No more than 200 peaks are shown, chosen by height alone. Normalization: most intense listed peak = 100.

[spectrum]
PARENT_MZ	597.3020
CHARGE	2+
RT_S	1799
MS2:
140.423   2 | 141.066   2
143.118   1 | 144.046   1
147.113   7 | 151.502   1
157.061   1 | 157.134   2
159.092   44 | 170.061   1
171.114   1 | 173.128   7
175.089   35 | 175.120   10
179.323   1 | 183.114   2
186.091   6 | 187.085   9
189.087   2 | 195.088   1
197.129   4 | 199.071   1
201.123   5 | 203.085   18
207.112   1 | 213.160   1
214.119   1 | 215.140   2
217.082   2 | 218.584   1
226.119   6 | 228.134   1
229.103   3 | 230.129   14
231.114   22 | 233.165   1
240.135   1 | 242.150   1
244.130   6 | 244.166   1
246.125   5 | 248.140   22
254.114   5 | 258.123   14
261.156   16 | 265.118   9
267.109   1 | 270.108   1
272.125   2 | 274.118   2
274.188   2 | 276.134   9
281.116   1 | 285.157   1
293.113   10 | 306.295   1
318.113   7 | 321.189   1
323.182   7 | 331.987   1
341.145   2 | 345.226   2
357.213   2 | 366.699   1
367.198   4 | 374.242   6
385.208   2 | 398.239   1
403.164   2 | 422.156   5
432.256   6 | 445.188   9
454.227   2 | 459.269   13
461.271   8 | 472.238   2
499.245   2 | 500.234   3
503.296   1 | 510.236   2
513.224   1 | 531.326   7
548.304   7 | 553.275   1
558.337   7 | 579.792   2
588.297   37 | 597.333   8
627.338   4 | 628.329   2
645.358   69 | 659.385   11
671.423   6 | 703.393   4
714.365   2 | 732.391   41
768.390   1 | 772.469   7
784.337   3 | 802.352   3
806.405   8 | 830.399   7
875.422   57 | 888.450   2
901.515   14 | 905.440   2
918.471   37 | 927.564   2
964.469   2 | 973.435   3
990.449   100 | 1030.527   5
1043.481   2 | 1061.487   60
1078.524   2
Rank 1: QFWSPSSINK - 99%
Monoisotopic mass: 1192.5877 Da | Precursor mass error: +1.5 ppm | Intensity explained: 38% | Cleavages seen: 8 of 9 | Residues the ladder does not order: Q1-F2
Peaks accounted for: 147.113 y1, 159.092 imm(W), 244.130 y2-NH3, 248.140 a2, 254.114 int. SPS-H2O, 258.123 b2-H2O, 261.156 y2, 272.125 int. SPS, 276.134 b2, 323.182 y6++, 357.213 y3-NH3, 366.699 y7++, 374.242 y3, 385.208 int. PSSI, 445.188 b3-NH3, 461.271 y4, 548.304 y5, 588.297 precursor-H2O++, 627.338 y6-H2O, 628.329 y6-NH3, 645.358 y6, 732.391 y7, 802.352 b7-H2O, 918.471 y8

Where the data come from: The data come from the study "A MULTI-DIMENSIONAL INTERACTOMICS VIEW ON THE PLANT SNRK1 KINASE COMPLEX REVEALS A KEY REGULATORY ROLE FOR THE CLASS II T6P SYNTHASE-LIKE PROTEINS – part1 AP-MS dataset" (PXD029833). Sample organism: Arabidopsis thaliana. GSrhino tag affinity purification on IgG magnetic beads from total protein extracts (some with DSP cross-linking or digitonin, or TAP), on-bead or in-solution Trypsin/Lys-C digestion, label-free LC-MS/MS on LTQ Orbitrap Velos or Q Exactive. Protease used: trypsin.